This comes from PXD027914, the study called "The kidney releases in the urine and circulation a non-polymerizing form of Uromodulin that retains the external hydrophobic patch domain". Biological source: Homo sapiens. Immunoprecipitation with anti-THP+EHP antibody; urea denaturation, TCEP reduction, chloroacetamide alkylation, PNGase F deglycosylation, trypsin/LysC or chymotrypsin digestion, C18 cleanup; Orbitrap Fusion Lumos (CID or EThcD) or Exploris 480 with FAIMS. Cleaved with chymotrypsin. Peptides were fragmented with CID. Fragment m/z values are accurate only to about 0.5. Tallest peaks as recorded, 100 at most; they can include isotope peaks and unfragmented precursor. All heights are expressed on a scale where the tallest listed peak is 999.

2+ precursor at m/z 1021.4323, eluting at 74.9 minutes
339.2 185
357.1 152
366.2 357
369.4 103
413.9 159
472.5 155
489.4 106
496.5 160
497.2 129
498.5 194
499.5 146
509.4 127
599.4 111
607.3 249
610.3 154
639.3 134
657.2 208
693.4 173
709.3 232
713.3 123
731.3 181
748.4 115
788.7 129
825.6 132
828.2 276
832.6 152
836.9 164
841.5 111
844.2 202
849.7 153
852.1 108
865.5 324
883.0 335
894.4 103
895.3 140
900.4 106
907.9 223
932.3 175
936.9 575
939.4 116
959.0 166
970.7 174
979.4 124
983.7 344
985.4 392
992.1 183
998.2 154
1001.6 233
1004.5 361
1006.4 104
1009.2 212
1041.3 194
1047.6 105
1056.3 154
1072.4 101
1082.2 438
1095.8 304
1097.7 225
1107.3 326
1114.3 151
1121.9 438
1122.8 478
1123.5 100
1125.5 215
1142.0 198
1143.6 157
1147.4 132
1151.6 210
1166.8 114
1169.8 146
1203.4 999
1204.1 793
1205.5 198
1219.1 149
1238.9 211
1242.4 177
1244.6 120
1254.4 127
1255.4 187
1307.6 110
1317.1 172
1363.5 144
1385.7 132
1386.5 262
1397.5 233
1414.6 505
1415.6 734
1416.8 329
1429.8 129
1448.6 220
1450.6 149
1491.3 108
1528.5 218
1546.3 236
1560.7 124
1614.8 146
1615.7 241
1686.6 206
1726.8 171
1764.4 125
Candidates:
1. AVGEASIC(cam)EDDWNSGERF (highly likely)
Mods: carbamidomethylation on C8 | Theoretical neutral mass: 2040.8483 Da | Precursor mass error: +0.8 ppm | Explained intensity: 12% | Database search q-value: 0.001 | Taxon: Homo sapiens | Stretches of unproven order: A1-G3, S6-I7, N13-F18
Fragment assignments: 709.3 y6; 895.3 y7 +W; 1125.5 y9 +DD; 1254.4 y10 +E; 1414.6 y11 +C(cam); 1614.8 y13 +SI; 907.9 y15(2+) +EA; 357.1 b4; 1147.4 b11; 1397.5 y11-NH3; 339.2 b4-H2O; 497.2 b6-H2O; 610.3 b7-H2O